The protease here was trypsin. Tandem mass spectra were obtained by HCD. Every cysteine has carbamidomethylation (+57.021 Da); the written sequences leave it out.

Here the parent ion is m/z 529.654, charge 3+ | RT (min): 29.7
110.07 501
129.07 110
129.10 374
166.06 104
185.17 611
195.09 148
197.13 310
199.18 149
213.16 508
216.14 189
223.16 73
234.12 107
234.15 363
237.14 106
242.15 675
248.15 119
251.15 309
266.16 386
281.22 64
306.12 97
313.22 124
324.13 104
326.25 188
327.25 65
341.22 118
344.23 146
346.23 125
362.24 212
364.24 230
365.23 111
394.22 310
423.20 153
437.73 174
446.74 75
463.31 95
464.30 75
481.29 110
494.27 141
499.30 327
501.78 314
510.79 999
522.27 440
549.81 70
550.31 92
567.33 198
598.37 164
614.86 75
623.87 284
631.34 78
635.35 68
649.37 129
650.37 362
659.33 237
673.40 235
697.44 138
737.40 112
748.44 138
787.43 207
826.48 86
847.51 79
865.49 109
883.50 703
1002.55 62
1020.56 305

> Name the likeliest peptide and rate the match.
GALVLIHGEVVHKSK
Assignment confidence: very high

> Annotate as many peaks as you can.
110.07 immonium H | 129.07 b2 | 129.10 y1-H2O | 185.17 LV-CO internal | 195.09 HG internal | 213.16 LV internal | 216.14 y2-H2O | 223.16 IH-CO internal | 234.15 y2 | 237.14 VH internal | 242.15 b3 | 251.15 IH internal | 266.16 HK internal | 306.12 HGE-H2O internal | 313.22 a4 | 324.13 HGE internal | 326.25 LVL internal | 341.22 b4 | 344.23 y3-H2O | 362.24 y3 | 364.24 LIH internal | 365.23 VHK internal | 423.20 HGEV internal | 463.31 VLIH internal | 464.30 VVHK internal | 481.29 y4-H2O | 499.30 y4 | 501.78 y9-H2O(2+) | 510.79 y9(2+) | 567.33 y10(2+) | 598.37 y5 | 614.86 y11-H2O(2+) | 623.87 y11(2+) | 673.40 y12(2+) | 697.44 y6 | 826.48 y7 | 865.49 y8-H2O | 883.50 y8 | 1002.55 y9-H2O | 1020.56 y9

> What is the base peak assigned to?
The annotation at m/z 510.79 is y9(2+), which stands for the last 9 residues (HGEVVHKSK), charge 2+.

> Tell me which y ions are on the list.
y2, y3, y4, y5, y6, y7, y8, y9, y10, y11 and y12.